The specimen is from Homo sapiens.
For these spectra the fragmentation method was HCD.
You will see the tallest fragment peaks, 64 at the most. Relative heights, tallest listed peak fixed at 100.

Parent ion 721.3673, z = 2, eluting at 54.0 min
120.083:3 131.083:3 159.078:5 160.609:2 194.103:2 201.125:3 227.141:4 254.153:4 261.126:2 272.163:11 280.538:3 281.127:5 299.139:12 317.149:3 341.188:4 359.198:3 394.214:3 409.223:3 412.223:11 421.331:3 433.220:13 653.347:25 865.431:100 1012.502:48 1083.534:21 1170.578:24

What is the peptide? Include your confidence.
SALSAFPDIMFSR
Match probability: 99%
Other contenders: nothing close

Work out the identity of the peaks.
120.08: immonium F; 131.08: a2; 159.08: b2; 201.13: int LS; 254.15: b3-H2O; 272.16: b3; 341.19: b4-H2O; 359.20: b4; 409.22: y3; 412.22: b5-H2O; 433.22: y7 2+; 653.35: y5; 865.43: y7; 1012.50: y8; 1083.53: y9; 1170.58: y10

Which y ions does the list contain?
y3, y5, y7, y8, y9 and y10.